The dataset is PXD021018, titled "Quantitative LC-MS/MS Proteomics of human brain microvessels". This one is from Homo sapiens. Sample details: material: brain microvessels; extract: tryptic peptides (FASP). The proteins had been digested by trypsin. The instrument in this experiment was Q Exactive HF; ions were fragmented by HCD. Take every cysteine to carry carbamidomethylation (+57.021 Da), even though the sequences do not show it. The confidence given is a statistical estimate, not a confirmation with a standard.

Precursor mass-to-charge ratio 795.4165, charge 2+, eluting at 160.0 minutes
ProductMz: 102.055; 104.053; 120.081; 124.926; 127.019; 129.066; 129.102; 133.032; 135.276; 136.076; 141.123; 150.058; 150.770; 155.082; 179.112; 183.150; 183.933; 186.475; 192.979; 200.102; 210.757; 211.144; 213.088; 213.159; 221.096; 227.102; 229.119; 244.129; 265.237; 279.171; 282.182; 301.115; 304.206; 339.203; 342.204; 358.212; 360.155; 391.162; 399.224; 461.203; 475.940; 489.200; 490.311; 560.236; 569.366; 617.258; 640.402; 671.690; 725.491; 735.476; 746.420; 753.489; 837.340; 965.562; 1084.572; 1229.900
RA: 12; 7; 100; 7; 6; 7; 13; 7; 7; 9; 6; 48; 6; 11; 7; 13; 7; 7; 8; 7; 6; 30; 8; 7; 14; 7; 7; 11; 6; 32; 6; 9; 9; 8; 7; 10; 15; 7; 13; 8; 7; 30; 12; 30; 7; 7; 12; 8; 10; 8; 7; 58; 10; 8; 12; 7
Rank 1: KLDLVAIPDFEAGAM
Certainty: highly likely, 90%
Other candidates: none
Mods: none | Calculated monoisotopic mass: 1588.8171 Da | Error: +0.9 ppm | Intensity explained: 56% | Bond coverage: 6 of 14 | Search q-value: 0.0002 | Species: Homo sapiens | Peptide ends: one end was not made by the enzyme | Order not fixed by the main ion series: K1-V5, P8-D9, F10-G13
Interpreted peaks: 102.055 -> imm. E, 104.053 -> imm. M, 120.081 -> imm. F, 150.058 -> y1, 200.102 -> internal AGA, 221.096 -> y2, 282.182 -> internal AIP, 339.203 -> b3-H2O, 342.204 -> internal LDL, 360.155 -> internal PDF, 399.224 -> internal DLVA, 489.200 -> internal PDFE, 560.236 -> internal PDFEA, 569.366 -> b5, 617.258 -> internal PDFEAG, 640.402 -> b6, 725.491 -> a7, 735.476 -> b7-H2O, 753.489 -> b7, 837.340 -> y8, 965.562 -> b9